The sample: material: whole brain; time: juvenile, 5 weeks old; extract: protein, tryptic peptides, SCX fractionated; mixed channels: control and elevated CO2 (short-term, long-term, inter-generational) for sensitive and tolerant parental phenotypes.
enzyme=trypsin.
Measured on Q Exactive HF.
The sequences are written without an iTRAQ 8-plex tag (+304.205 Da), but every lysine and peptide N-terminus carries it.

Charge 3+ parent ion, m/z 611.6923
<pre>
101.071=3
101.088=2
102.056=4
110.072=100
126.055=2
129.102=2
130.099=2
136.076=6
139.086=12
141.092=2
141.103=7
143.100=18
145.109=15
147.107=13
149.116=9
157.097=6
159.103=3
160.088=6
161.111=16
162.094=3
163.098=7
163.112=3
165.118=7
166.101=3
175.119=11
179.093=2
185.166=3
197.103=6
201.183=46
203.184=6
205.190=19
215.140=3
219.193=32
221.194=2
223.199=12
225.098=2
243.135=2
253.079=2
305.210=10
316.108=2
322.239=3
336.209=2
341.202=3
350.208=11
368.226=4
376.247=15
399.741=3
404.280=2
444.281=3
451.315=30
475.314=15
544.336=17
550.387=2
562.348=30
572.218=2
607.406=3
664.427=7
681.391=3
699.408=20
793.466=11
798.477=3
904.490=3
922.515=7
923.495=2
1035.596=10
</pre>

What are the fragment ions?
y1 +K	451.315
y2 +V	550.387
y3 +G	607.406
y4 +G	664.427
y5 +E	793.466
y6 +E	922.515
y7 +I	1035.596
b1 +A	376.247
b2 +V	475.314
b3 +S	562.348
b4 +H	699.408
b4^2	350.208
b5 +V	798.477
b5^2	399.741
y6-H2O	904.490
b3-H2O	544.336
b4-H2O	681.391
b4-H2O^2	341.202
internal GV-CO	129.102
internal GV	157.097
internal SH-CO	197.103
internal IE-CO	215.140
internal SH	225.098
internal IE	243.135
immonium E	102.056
immonium H	110.072
intact tag	305.210

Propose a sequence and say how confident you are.
#1 AVSHVIEEGGVK - 0.99